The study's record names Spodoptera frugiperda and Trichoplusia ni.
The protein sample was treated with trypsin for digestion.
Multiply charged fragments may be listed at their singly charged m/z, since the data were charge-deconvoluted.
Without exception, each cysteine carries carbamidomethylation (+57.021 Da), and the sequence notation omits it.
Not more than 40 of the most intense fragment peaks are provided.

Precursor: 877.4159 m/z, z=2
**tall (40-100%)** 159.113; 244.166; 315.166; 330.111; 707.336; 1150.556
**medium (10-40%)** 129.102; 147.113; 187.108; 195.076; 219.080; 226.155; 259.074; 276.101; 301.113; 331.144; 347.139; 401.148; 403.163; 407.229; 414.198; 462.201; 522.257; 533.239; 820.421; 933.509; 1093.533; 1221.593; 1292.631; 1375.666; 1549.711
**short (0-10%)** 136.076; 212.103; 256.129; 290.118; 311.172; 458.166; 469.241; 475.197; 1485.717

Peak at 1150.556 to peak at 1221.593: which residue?
The residue matching the gap of 71.037 is alanine (A), residue mass 71.037.

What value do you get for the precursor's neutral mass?
That works out to 1752.817 Da: (m/z − 1.00728) × 2.

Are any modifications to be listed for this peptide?
Yes, it carries oxidation on M4.

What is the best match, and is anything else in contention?
SVQM(ox)AAGCIIGQDYPK (99%)

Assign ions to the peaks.
129.102 y1-H2O
136.076 Imm-Y
147.113 y1
159.113 a2
187.108 b2
219.080 internal M(ox)A
226.155 y2-H2O
244.166 y2
276.101 internal QM(ox)
290.118 internal M(ox)AA
301.113 internal GQD
315.166 b3
331.144 internal GCI
347.139 internal QM(ox)A
407.229 y3
414.198 internal IGQD
462.201 b4
469.241 b5-CH4SO
522.257 y4
533.239 b5
707.336 y6
820.421 y7
933.509 y8
1093.533 y9
1150.556 y10
1221.593 y11
1292.631 y12
1375.666 y13-CH4SO
1549.711 y14-H2O

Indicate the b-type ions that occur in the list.
b2, b3, b4 and b5.

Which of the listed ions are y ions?
y1, y2, y3, y4, y6, y7, y8, y9, y10, y11 and y12.

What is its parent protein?
SFRICE_025274 (SFRICE_025274, A0A2H1W0A6, Spodoptera frugiperda), residues 452 to 467; the same sequence is also encoded elsewhere (other genes: 1).